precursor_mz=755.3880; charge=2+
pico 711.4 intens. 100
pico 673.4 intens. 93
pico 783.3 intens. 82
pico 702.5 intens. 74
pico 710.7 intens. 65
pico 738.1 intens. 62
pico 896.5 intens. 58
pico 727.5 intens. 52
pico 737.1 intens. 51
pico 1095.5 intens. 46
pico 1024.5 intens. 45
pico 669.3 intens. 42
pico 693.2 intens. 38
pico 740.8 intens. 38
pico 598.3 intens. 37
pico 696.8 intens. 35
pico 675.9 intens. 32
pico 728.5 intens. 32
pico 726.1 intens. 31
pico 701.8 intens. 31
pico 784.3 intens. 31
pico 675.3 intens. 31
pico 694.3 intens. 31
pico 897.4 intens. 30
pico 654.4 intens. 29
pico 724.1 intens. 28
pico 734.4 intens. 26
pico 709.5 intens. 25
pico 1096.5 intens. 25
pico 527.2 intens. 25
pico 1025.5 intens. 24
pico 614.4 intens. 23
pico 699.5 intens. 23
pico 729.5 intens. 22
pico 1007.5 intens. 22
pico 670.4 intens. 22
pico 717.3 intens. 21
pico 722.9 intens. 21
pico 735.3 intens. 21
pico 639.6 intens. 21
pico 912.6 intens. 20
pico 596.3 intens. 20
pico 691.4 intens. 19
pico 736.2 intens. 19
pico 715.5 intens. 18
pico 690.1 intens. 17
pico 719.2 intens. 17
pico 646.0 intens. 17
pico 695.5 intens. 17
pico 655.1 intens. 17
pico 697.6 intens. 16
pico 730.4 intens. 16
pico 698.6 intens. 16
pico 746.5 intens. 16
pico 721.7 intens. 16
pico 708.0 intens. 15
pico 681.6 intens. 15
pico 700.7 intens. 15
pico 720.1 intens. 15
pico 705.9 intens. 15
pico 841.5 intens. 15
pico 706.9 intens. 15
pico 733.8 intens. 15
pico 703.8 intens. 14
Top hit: ITSLAQLNAANHDAA, 0.99
Mods: none | Molecular formula: C63H104N20O23 | Theoretical neutral mass: 1508.7583 Da | Share of listed intensity explained: 35% | Neutral mass: 1508.761 Da | Cleavage: one end was not made by the enzyme | Residues whose order the peaks leave open: I1-L4, N11-A15
Fragment annotation:
- 783.3: y8
- 896.5: y9
- 727.5: b7
- 1095.5: y11
- 1024.5: y10
- 669.3: y7
- 598.3: y6
- 728.5: b7 isotope
- 784.3: y8 isotope
- 897.4: y9 isotope
- 709.5: b7-18
- 1096.5: y11 isotope
- 527.2: y5
- 1025.5: y10 isotope
- 614.4: b6
- 1007.5: y10-17
- 670.4: y7 isotope
- 912.6: b9
- 746.5: precursor-18^2+
- 841.5: b8

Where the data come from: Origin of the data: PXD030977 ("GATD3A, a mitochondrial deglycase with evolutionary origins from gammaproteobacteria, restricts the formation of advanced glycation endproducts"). The sample is from Mus musculus. Sample conditions: strain: C57BL/6J; material: heart left ventricle mitochondria; genotype: Gatd3a FLAG knock-in (homozygous); extract: anti-FLAG co-immunoprecipitation of GATD3A. Digested with trypsin. The instrument was Orbitrap Fusion Lumos, and the fragmentation method was CID. Expect fragment mass errors of up to 0.5 m/z.